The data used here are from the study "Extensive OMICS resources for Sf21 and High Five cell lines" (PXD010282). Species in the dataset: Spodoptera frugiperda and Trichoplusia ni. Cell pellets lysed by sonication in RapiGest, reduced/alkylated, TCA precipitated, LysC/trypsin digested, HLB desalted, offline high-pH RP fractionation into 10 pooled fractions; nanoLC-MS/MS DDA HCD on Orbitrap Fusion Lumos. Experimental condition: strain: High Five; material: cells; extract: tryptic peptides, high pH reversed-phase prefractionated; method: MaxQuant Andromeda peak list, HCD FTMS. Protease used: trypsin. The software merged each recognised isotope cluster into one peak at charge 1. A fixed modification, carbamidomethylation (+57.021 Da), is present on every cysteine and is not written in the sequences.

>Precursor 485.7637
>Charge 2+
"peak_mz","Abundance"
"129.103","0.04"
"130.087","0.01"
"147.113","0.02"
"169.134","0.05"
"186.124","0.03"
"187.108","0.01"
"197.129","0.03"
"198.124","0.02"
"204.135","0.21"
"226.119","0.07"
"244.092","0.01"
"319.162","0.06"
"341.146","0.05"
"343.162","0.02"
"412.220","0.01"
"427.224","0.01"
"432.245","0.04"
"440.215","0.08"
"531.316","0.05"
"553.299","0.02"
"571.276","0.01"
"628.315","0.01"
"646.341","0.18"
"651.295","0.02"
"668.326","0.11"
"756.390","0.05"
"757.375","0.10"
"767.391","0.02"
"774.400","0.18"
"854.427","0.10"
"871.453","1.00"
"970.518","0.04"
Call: VPQDVLDGK (99%)
Mods: none
Formula: C42H71N11O15
Monoisotopic mass: 969.5131 Da
Mass error: -0.3 ppm
Bonds covered: 8 of 8
Precursor neutral mass: 969.513 Da
Order not fixed by the main ion series: none
Matched peaks: 129.103 (y1-18), 130.087 (y1-17), 147.113 (y1), 169.134 (a2), 186.124 (y2-18), 187.108 (y2-17), 197.129 (b2), 198.124 (int. PQ-28), 204.135 (y2), 226.119 (int. PQ), 244.092 (int. QD), 319.162 (y3), 341.146 (int. PQD), 343.162 (int. QDV), 412.220 (a4), 427.224 (y8-18^2), 432.245 (y4), 440.215 (b4), 531.316 (y5), 553.299 (int. PQDVL), 646.341 (y6), 668.326 (int. PQDVLD), 756.390 (y7-18), 757.375 (y7-17), 767.391 (b7), 774.400 (y7), 854.427 (y8-17), 871.453 (y8), 970.518 (parent)